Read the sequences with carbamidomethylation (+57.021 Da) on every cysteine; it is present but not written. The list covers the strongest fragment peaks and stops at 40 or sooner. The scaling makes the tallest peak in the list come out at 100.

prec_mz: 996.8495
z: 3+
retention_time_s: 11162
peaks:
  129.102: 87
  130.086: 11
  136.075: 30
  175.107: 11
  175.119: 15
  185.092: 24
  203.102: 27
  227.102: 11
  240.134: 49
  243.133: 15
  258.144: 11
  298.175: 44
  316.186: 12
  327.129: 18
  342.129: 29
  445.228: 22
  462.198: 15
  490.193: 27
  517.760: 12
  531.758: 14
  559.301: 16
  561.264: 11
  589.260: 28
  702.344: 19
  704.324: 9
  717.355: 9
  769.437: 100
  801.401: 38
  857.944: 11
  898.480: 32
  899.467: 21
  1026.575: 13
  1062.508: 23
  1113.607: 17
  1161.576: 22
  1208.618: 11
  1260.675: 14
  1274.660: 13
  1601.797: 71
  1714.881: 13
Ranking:
* TTLEKPDNYVILPEDFSKEPLGPMVR | very strong, 99%
Precursor mass error: -1.6 ppm
Explained intensity: 83%
Cleavages seen: 15 of 25
Protein's organism: Bordetella bronchiseptica
Peak labels:
136.075 → immonium Y
175.107 → a2
175.119 → y1
185.092 → b2-H2O
203.102 → b2
227.102 → int(PE)
240.134 → int(EK-H2O)
243.133 → y4-NH3++
258.144 → int(EK)
298.175 → b3-H2O
316.186 → b3
327.129 → int(PDN)
342.129 → int(PED)
445.228 → b4
490.193 → int(PDNY)
531.758 → b9++
559.301 → y5
589.260 → int(PDNYV)
702.344 → int(PDNYVI)
704.324 → int(PEDFSK)
769.437 → y7
801.401 → y14++
857.944 → y15++
898.480 → y8
1026.575 → y9
1062.508 → b9
1113.607 → y10
1161.576 → b10
1208.618 → y21++
1260.675 → y11
1274.660 → b11
1601.797 → y14
1714.881 → y15

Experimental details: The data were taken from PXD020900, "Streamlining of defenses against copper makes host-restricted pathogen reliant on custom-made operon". Sample source (organism): Bordetella bronchiseptica. Sample details: material: cells; medium: Stainer-Scholte medium. Digestion protease: trypsin. What were the spectra measured on? Q Exactive.